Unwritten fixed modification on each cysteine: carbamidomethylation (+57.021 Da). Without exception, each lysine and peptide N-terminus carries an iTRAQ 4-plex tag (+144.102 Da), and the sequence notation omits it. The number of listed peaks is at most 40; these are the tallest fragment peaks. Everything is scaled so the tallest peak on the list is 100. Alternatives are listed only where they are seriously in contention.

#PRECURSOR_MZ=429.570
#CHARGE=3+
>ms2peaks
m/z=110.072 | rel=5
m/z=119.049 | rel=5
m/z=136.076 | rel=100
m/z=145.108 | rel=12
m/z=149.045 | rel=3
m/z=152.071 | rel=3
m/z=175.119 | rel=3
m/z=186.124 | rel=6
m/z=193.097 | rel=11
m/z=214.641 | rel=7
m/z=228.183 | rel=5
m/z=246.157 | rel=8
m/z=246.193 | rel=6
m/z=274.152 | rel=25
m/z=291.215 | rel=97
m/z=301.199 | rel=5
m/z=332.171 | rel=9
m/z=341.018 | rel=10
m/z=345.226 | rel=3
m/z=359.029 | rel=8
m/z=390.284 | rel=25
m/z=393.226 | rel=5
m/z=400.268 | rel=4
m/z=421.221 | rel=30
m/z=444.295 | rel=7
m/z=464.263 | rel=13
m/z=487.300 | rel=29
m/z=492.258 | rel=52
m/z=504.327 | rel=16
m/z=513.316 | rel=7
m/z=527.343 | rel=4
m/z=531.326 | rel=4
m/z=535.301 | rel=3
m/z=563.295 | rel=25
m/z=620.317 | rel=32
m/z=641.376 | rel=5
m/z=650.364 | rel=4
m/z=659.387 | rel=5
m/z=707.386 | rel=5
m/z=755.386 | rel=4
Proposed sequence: EFAAGYNVK, very high, 99%
Mods: only the fixed ones
Formula: C54[13C]6H91N13[15N]2O16
Backbone bonds with an ion: 8 of 8
Order taken from the database: none
Peak identities: immonium Y = 136.076, intact tag = 145.108, a1 = 246.157, b1 = 274.152, y1 = 291.215, y2 = 390.284, a2 = 393.226, b2 = 421.221, a3 = 464.263, y3-17 = 487.300, b3 = 492.258, y3 = 504.327, a4 = 535.301, b4 = 563.295, b5 = 620.317, y4-17 = 650.364, y5-17 = 707.386

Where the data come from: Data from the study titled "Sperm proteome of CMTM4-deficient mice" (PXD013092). The sample was obtained from Mus musculus. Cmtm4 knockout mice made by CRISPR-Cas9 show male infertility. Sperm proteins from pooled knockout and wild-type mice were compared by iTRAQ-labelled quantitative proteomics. Conditions of this sample: material: sperm; itraq mix: Cmtm4 knockout and wild type. The peptides come from proteins digested with trypsin. Analysis was carried out on Q Exactive.